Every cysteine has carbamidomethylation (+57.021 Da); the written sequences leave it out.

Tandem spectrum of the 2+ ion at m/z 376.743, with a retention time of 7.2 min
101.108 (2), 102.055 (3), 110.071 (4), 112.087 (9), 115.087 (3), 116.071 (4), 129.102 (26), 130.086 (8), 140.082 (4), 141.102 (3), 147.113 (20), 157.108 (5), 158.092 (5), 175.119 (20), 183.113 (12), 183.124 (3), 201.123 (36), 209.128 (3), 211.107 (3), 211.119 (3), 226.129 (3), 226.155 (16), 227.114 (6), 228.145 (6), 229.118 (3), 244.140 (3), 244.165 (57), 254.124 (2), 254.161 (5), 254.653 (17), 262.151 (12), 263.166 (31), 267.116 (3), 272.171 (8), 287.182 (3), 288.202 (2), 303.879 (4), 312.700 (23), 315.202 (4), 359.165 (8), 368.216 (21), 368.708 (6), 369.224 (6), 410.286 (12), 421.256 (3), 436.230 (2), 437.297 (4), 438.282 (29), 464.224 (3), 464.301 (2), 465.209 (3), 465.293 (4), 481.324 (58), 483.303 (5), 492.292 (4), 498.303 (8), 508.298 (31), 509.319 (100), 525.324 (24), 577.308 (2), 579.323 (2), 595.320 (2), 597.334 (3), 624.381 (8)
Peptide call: RAPLAPK (strong, 95%)
Molecular formula: C34H61N11O8
Intensity explained: 49%
Bond coverage: 4 of 6
From protein: Alpha-aminoadipic semialdehyde synthase, mitochondrial (AASS, Q9UDR5)
Protein's organism: Homo sapiens
Observed mass: 751.471 Da
Order not fixed by the main ion series: R1-A2, P3-L4
Peak assignments: 101.108 [imm. K], 112.087 [imm. R-17], 129.102 [y1-18], 130.086 [y1-17], 147.113 [y1], 211.119 [b2-17], 226.155 [y2-18], 228.145 [b2], 244.165 [y2], 315.202 [y3], 410.286 [a4], 421.256 [b4-17], 438.282 [b4], 481.324 [a5], 492.292 [b5-17], 509.319 [b5]

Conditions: Origin (species): Homo sapiens. Conditions of this sample: material: right atrium biopsy; clinical group: mitral valve regurgitation; fraction: 11. The enzyme used for digestion was trypsin. Mass spectrometer: Q Exactive. Fragmentation method: HCD.